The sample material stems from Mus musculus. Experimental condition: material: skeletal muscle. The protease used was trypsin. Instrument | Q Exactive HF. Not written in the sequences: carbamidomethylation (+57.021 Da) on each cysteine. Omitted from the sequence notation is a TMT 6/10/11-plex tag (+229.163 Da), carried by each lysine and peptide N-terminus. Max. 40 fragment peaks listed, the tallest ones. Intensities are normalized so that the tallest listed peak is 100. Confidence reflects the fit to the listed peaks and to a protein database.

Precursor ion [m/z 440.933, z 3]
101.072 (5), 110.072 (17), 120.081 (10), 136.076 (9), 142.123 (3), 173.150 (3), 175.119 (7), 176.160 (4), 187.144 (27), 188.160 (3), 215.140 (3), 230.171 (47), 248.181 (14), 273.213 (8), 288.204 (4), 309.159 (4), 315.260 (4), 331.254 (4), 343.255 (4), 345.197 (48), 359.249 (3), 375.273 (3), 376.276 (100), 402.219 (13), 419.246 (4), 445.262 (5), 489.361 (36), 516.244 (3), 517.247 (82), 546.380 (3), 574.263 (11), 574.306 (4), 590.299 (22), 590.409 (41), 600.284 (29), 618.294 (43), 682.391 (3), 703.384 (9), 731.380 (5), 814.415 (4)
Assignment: N(+0.98)GDTITIK
Confidence: high
Chemical formula: C52[13C]8H103N11[15N]2O19; Bonds covered: 7 of 7; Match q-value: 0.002; Protein match: Fatty acid-binding protein, heart (Fabp3, P11404); Residues: 46-53; Protein's organism: Mus musculus
Fragment annotation:
376.276 y1
517.247 b3
345.197 b1
230.171 intact tag
618.294 b4
590.409 y3
489.361 y2
600.284 b4-H2O
187.144 internal TI-CO
590.299 a4
402.219 b2
703.384 a5
731.380 b5
814.415 b6-H2O
215.140 internal TI
359.249 y1-NH3